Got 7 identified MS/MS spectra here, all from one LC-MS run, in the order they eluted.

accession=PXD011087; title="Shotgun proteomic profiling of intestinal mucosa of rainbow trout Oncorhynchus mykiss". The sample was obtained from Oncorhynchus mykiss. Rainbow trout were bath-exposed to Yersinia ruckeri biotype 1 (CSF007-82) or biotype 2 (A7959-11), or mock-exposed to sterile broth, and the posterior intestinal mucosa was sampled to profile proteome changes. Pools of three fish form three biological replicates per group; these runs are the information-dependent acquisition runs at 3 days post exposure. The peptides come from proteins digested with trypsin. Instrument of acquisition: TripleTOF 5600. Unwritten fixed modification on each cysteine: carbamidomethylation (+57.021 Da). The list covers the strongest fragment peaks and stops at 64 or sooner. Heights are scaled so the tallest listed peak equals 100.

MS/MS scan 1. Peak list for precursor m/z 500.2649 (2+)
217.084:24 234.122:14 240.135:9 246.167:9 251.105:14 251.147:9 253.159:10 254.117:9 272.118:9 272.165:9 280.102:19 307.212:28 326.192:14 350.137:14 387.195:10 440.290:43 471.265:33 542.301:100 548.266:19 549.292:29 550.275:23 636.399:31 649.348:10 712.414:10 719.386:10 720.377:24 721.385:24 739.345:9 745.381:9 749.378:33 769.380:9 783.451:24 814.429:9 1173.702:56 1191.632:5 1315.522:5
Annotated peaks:
y5 471.265
y6 +A 542.301
y8 +GI 712.414
y9 +A 783.451
b2 +SE 217.084
int APA 240.135
Plausible peptides:
1. SEAGIAGAPAR [0.90]
Neutral mass: 998.515 Da

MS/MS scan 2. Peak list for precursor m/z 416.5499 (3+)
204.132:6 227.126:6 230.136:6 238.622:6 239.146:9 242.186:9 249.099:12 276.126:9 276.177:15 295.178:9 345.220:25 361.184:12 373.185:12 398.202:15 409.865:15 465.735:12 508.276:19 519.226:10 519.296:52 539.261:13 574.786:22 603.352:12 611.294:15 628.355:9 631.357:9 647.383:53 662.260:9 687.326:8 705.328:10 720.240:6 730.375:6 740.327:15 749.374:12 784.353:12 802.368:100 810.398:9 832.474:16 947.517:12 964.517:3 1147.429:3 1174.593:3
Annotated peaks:
y3 +GER 361.184
y7 705.328
y8 +P 802.368
y9²⁺ +K 465.735
y10²⁺ +F 539.261
y11²⁺ +A 574.786
y8-H2O 784.353
Plausible peptides:
1. VAFKPADGTGER [0.99]
Neutral mass: 1246.628 Da

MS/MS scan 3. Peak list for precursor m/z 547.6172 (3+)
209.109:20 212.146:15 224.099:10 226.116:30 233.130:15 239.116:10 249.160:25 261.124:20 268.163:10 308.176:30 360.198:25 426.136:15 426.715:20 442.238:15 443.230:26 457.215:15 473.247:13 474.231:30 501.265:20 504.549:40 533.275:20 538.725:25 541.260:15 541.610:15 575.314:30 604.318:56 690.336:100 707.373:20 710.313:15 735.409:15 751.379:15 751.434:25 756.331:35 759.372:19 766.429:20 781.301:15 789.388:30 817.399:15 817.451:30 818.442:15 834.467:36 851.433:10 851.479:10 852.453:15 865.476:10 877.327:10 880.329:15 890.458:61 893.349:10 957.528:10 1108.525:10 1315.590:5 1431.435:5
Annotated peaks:
y6 575.314
y7 +D 690.336
y9 +TV 890.458
b3 +AHV 308.176
b5 +PQ 533.275
b6 +A 604.318
b7 +F 751.379
b8 +T 852.453
b8²⁺ 426.715
prec-H2O³⁺ 541.610
Plausible peptides:
1. AHVPQAFTVDATQAGK [0.90]
Neutral mass: 1639.830 Da

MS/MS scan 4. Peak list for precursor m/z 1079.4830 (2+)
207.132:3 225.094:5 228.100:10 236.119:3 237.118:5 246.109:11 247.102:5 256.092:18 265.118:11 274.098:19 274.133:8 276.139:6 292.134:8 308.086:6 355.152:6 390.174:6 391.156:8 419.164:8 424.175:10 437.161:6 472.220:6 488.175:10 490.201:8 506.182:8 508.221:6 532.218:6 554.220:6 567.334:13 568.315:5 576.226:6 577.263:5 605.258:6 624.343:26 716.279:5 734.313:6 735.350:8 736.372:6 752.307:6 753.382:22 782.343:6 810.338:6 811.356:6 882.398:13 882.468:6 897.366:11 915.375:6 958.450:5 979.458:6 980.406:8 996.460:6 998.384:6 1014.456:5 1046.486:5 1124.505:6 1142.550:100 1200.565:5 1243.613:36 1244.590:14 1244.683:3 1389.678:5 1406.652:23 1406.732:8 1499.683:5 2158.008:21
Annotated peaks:
y5 567.334
y6 +G 624.343
y7 +E 753.382
y10 +PYE 1142.550
y11 +T 1243.613
y12 +Y 1406.652
b3 +DGT 274.098
b4 +Y 437.161
b7 +SVE 752.307
b8 +Y 915.375
y7-NH3 736.372
b3-H2O 256.092
b4-H2O 419.164
b5-H2O 506.182
b6-H2O 605.258
b7-H2O 734.313
b8-H2O 897.366
a3 246.109
int TY 265.118
int PYEEG 576.226
Plausible peptides:
1. DGTYSVEYTPYEEGPHSVK [0.90]
Neutral mass: 2156.951 Da

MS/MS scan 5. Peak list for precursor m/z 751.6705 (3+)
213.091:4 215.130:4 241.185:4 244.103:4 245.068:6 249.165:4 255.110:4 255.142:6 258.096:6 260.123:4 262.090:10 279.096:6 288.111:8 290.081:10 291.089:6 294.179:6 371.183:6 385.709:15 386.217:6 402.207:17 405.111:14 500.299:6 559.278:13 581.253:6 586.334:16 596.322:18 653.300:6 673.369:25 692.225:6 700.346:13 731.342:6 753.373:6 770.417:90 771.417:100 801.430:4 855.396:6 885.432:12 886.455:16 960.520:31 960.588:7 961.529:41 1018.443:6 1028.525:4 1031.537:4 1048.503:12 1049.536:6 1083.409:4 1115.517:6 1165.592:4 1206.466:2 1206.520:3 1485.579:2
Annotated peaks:
y3 +NPR 386.217
y5 +SI 586.334
y6 +S 673.369
y7 +P 770.417
y7²⁺ 385.709
y8 +D 885.432
y9 +Y 1048.503
b7 700.346
y2-NH3 255.142
Plausible peptides:
1. LTDAIDATCEDYDPSSINPR [0.90]
Neutral mass: 2251.990 Da

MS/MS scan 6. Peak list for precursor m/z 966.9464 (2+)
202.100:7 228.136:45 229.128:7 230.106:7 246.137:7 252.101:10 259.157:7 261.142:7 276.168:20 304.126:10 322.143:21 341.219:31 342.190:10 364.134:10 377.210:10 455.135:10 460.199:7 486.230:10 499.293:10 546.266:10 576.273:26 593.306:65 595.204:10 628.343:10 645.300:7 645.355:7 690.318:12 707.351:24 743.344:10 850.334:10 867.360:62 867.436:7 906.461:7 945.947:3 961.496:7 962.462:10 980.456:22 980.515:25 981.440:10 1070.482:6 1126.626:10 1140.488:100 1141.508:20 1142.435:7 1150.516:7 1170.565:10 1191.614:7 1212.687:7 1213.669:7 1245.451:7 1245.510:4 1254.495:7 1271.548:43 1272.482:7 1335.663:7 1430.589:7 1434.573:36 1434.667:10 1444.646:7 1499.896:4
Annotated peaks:
y2 +TR 276.168
y5 +PGY 593.306
y6 +N 707.351
y8 +IC 980.456
y9 +C 1140.488
y10 +M 1271.548
y11 +Y 1434.573
b2 +NL 228.136
b3 +I 341.219
b5 +GT 499.293
y5-NH3 576.273
y6-NH3 690.318
y8-H2O 962.462
y10-NH3 1254.495
int GTY 322.143
Plausible peptides:
1. NLIGTYMCICNPGYTR [0.99]
Protein: Fibrillin 1 (FBN1, A0A8K9X9E6); Neutral mass: 1931.878 Da

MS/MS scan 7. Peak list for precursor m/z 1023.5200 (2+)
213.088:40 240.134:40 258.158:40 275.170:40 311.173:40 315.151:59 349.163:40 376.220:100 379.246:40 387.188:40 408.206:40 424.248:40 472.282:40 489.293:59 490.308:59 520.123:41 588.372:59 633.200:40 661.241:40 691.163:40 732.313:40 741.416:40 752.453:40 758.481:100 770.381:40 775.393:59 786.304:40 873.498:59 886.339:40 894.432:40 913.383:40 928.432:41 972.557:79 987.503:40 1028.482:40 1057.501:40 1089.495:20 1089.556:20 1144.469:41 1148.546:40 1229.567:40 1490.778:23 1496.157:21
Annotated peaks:
y2 +QK 275.170
y3 +T 376.220
y5 +VL 588.372
y7 +GL 758.481
y8 +D 873.498
y9 +V 972.557
y4-NH3 472.282
b4-H2O 311.173
b5-H2O 424.248
int GTID 387.188
Plausible peptides:
1. LGGTIDDCELVDGLVLTQK [0.90]
Neutral mass: 2045.025 Da